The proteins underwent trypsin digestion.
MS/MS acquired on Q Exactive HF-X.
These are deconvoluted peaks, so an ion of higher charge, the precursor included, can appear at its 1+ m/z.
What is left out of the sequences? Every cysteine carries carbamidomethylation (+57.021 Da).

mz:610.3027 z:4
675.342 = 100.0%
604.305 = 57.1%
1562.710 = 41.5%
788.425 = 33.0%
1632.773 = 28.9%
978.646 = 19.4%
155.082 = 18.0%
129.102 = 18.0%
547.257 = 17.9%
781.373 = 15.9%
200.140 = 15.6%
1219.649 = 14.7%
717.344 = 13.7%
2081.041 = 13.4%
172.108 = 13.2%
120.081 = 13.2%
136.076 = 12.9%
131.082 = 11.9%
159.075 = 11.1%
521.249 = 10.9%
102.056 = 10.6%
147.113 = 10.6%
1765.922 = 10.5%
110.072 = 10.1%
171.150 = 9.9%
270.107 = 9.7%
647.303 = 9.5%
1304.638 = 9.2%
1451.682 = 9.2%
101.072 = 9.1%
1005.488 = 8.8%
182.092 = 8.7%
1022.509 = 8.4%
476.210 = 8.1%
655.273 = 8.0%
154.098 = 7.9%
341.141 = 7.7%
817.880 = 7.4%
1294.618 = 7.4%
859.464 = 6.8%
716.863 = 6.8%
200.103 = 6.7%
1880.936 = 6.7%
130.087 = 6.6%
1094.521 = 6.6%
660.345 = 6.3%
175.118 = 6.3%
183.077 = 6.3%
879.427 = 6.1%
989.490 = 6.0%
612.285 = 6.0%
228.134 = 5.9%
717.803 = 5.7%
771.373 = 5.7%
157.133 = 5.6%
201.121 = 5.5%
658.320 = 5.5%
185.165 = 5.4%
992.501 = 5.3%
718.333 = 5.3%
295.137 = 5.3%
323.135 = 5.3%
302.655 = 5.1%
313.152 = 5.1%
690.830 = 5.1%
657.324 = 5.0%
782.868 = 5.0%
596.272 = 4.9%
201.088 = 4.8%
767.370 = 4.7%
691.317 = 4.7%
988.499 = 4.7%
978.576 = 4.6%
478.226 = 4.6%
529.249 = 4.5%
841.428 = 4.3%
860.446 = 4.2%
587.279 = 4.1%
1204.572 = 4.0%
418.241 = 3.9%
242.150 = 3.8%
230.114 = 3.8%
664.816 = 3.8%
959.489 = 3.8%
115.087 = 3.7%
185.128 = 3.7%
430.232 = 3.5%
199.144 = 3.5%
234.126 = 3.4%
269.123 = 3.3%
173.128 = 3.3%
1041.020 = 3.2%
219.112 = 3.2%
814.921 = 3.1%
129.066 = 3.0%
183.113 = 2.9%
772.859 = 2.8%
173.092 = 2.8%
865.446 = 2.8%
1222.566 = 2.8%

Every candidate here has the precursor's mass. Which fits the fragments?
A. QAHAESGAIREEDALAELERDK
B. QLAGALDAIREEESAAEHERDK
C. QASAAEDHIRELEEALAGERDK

C
The counts of b and y ions that match are 5 for A, 5 for B and 16 for C.

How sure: 99%
Annotated peaks: 101.072 is a1, 102.056 is immonium E, 110.072 is immonium H, 129.066 is int. AG, 129.102 is y1-H2O, 130.087 is y1-NH3, 131.082 is int. AS-CO, 147.113 is y1, 157.133 is int. AL-CO, 159.075 is int. AS, 172.108 is a2, 173.092 is int. AE-CO, 182.092 is b2-H2O, 183.077 is b2-NH3, 185.128 is int. AL, 200.103 is b2, 201.088 is int. AE, 230.114 is int. ASA, 242.150 is int. LAG, 269.123 is b3-H2O, 270.107 is b3-NH3, 302.655 is y5++, 341.141 is b4-NH3, 418.241 is y3, 430.232 is y8++, 587.279 is y5-NH3, 596.272 is b11-NH3++, 604.305 is y5, 655.273 is b7-H2O, 657.324 is y6-H2O, 658.320 is y6-NH3, 675.342 is y6, 717.344 is b13-NH3++, 781.373 is b14-H2O++, 788.425 is y7, 814.921 is y14++, 859.464 is y8, 988.499 is y9, 1005.488 is y17++, 1041.020 is y18++, 1304.638 is b12-NH3, 1562.710 is b14-NH3, 1632.773 is b15-H2O, 1765.922 is y15, 1880.936 is y16, 2081.041 is y18